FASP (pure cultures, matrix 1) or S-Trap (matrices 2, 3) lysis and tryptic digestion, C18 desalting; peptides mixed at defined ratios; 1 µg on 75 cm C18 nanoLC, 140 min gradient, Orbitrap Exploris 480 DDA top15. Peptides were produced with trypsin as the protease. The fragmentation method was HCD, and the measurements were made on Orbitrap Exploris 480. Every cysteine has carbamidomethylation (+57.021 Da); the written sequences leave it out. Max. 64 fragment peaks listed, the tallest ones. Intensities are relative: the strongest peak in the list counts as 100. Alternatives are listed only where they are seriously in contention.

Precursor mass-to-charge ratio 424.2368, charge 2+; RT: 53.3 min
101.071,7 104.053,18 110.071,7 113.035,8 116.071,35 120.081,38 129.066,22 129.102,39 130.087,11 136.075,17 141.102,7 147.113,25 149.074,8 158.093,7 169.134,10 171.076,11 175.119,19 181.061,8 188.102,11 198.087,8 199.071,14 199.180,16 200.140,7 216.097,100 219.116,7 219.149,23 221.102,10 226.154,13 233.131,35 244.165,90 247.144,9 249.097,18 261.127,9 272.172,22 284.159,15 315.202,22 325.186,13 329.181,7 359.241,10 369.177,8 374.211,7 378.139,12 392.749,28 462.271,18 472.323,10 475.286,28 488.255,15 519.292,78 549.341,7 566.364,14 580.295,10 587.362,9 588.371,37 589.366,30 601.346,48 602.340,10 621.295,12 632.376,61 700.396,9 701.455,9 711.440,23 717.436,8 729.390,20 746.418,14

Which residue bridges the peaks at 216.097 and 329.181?
Taking the difference yields 113.084, in agreement with leucine or isoleucine (L/I), residue mass 113.084.

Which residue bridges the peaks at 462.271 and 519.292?
Measured gap 57.021 versus residue mass 57.021: a match to glycine (G).

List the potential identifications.
TNIGFAPK
Chance of being right: 99%

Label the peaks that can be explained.
147.11: y1, 244.17: y2, 315.20: y3, 462.27: y4, 519.29: y5, 632.38: y6, 746.42: y7, 216.10: b2, 329.18: b3, 129.10: y1-H2O, 130.09: y1-NH3, 226.15: y2-H2O, 729.39: y7-NH3, 198.09: b2-H2O, 199.07: b2-NH3, 369.18: b4-NH3, 188.10: a2, 120.08: Imm-F

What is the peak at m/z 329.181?
m/z 329.181 is b3: the first 3 residues (TNI), charge 1+.